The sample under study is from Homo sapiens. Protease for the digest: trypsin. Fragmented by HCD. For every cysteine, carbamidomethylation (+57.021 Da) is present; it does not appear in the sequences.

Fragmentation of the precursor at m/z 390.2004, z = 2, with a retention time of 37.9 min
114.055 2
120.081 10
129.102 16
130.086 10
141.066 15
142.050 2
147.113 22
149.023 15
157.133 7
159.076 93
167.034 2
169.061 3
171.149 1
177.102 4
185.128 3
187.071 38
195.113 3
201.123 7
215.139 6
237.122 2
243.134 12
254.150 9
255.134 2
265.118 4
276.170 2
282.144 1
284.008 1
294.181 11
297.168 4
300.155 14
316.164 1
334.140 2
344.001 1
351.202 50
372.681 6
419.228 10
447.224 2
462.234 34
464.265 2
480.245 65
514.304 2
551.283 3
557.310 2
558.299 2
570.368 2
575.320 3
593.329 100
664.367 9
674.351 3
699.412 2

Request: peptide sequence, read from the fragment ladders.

The precursor's neutral mass is 778.386 Da, given m/z 390.2004 and charge 2+.

y series, C-terminal residue first, counted from water plus a proton (19.018):
y1 147.113: +128.095 = K
y2 294.181: +147.068 = F
y3 351.202: +57.021 = G
y4 480.245: +129.043 = possibly E
y5 593.329: +113.084 = L/I
y6 664.367: +71.038 = A
MH+ exceeds the last y ion by 115.03, corresponding to D

b series, N-terminal residue first, counted from a proton (1.007):
b ion 187.071: +186.064 = a gap that fits W, or A + D, or E + G (order open)
b ion 300.155: +113.084 = L/I

From these steps alone: DAL[129.043]GFK. L = Leu or Ile.

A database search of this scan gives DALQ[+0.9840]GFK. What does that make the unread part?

Q[+0.9840] weighs 129.043, for the gap of 129.043.
Calculated mass 778.386 Da; observed 778.386 Da.

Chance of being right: 0.99
Fragment ions:
mz,ion
147.113,y(1)
294.181,y(2)
351.202,y(3)
480.245,y(4)
593.329,y(5)
297.168,y(5)++
664.367,y(6)
187.071,b(2)
300.155,b(3)
129.102,y(1)-H2O
130.086,y(1)-NH3
276.170,y(2)-H2O
462.234,y(4)-H2O
169.061,b(2)-H2O
282.144,b(3)-H2O
159.076,a(2)
157.133,internal-AL-CO
185.128,internal-AL
215.139,internal-LQ[+0.9840]-CO
243.134,internal-LQ[+0.9840]
334.140,internal-Q[+0.9840]GF
447.224,internal-LQ[+0.9840]GF
120.081,F immonium